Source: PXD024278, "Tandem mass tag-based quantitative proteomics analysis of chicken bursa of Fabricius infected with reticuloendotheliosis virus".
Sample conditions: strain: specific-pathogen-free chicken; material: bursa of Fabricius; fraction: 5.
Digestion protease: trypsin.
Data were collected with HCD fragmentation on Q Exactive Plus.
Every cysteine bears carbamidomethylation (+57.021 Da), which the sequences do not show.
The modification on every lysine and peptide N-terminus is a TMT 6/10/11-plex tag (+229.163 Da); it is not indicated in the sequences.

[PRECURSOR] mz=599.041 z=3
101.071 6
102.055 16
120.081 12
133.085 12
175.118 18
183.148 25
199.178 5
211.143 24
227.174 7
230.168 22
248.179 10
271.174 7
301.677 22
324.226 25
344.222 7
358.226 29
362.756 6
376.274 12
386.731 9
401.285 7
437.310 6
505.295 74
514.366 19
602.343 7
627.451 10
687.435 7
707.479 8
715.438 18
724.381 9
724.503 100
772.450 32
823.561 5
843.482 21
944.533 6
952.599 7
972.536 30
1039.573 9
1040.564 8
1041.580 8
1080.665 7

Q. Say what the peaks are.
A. 175.118 is y1+; 401.285 is y3+; 514.366 is y4+; 627.451 is y5+; 724.503 is y6+; 362.756 is y6++; 823.561 is y7+; 952.599 is y8+; 1080.665 is y10+; 358.226 is b1+; 505.295 is b2+; 602.343 is b3+; 715.438 is b4+; 772.450 is b5+; 843.482 is b6+; 972.536 is b7+; 271.174 is y2-NH3+; 707.479 is y6-NH3+; 687.435 is a4+; 944.533 is a7+; 183.148 is internal PI-CO; 199.178 is internal LL-CO; 211.143 is internal PI; 227.174 is internal LL; 324.226 is internal PLL; 437.310 is internal PLLI; 101.071 is imm(Q); 102.055 is imm(E); 120.081 is imm(F); 230.168 is cleaved tag

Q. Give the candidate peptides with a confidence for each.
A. QFPIGAEVPLLILR
Certainty: confident, 99%

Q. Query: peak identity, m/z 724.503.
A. The m/z 724.503 peak is y6+, meaning the last 6 residues (PLLILR), charge 1+.

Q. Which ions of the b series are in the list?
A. b1, b2, b3, b4, b5, b6 and b7.

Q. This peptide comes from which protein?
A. Membrane-associated guanylate kinase, WW and PDZ domain-containing protein 3 (MAGI3, Q5F488), residues 644 to 657.

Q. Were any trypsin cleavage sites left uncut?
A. No missed sites.